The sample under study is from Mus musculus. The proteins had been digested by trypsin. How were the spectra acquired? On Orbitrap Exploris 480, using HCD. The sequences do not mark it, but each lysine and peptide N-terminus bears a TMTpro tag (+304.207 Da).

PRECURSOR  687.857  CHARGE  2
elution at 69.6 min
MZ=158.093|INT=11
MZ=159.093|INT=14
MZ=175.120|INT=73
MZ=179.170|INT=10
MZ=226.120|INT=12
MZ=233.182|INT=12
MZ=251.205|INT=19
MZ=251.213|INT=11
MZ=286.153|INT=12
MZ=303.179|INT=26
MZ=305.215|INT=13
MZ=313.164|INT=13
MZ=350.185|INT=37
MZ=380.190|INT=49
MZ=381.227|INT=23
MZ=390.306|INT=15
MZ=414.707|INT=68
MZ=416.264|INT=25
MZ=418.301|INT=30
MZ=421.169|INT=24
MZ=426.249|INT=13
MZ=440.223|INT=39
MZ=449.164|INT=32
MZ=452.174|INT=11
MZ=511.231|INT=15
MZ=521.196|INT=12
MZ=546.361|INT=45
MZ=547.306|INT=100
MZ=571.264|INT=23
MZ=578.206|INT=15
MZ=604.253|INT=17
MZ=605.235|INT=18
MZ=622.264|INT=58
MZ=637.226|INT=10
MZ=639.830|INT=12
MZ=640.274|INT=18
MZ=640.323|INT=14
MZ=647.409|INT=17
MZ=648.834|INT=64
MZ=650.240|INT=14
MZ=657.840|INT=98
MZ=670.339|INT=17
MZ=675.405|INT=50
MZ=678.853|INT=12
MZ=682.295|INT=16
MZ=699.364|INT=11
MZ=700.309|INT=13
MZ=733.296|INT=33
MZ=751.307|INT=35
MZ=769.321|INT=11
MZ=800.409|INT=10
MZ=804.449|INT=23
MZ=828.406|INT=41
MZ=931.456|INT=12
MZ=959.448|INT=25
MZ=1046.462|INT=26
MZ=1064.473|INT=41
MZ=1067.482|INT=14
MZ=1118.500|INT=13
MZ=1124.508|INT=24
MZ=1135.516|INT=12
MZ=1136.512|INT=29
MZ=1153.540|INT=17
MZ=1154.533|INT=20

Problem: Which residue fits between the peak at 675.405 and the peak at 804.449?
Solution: Here the gap is 129.044, a match for glutamate (E) with its residue mass of 129.043.

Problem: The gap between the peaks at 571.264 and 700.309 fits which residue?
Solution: Observed 129.045, residue mass 129.043, matched to glutamate (E).

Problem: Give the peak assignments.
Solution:
y1	175.120
y5	571.264
y6	700.309
b1	418.301
b2	546.361
b3	675.405
b4	804.449
y1-NH3	158.093
y6-H2O	682.295
a1	390.306
a3	647.409
p-H2O^2	678.853
tag ion	305.215

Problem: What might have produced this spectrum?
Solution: {"LQEEGHSDR": "99%"}

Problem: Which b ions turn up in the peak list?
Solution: b1, b2, b3 and b4.

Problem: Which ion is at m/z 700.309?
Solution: m/z: 700.309 | Ion: y6 | Description: the last 6 residues (EGHSDR), charge 1+